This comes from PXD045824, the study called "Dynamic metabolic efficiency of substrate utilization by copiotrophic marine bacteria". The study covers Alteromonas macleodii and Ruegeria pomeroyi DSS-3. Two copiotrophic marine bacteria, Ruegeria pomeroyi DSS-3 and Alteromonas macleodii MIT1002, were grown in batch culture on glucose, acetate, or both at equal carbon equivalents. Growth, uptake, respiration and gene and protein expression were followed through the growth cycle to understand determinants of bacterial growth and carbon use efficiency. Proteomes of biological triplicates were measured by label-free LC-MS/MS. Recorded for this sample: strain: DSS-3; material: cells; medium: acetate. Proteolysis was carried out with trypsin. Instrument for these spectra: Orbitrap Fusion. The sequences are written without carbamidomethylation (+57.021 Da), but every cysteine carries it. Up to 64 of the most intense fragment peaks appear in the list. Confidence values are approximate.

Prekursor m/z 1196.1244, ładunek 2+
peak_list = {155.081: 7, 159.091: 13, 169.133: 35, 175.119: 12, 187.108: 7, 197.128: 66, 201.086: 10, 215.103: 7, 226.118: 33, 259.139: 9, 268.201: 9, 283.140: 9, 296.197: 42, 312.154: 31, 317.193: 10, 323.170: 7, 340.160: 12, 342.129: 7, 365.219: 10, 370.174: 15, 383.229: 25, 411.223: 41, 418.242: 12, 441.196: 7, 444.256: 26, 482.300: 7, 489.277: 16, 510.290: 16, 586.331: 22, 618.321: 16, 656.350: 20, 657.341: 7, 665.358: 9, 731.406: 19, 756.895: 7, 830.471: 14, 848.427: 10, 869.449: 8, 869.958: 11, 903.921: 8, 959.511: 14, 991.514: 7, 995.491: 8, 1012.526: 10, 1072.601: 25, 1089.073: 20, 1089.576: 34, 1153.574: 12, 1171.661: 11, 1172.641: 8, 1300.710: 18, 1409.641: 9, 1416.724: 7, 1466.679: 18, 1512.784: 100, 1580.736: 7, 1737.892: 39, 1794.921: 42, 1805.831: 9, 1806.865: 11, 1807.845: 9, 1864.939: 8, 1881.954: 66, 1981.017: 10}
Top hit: DVPVVSGPQPDEVLEVIEATAAR (0.99)
Mods: none
Molecular formula: C104H171N27O37
Error: +0.6 ppm
Matched intensity: 79%
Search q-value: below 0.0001
Species: Ruegeria pomeroyi
Order taken from the database: D1-V2, P8-Q9, P10-D11
Explained peaks:
175.12 y_1
317.19 y_3
418.24 y_4
489.28 y_5
618.32 y_6
731.41 y_7
830.47 y_8
959.51 y_9
1072.60 y_10
1171.66 y_11
586.33 y_11++
1300.71 y_12
1512.78 y_14
756.90 y_14++
1737.89 y_16
869.45 y_16++
1794.92 y_17
1881.95 y_18
1981.02 y_19
1089.07 y_21++
215.10 b_2
312.15 b_3
411.22 b_4
510.29 b_5
1864.94 y_18-NH3
187.11 a_2
383.23 a_4
482.30 a_5
155.08 internal GP
169.13 internal VP-CO
197.13 internal VP
201.09 internal EA
226.12 internal PQ
283.14 internal GPQ
296.20 internal VPV
323.17 internal PQP
342.13 internal PDE
370.17 internal SGPQ
441.20 internal PDEV
869.96 y_16++ isotope
1089.58 y_21++ isotope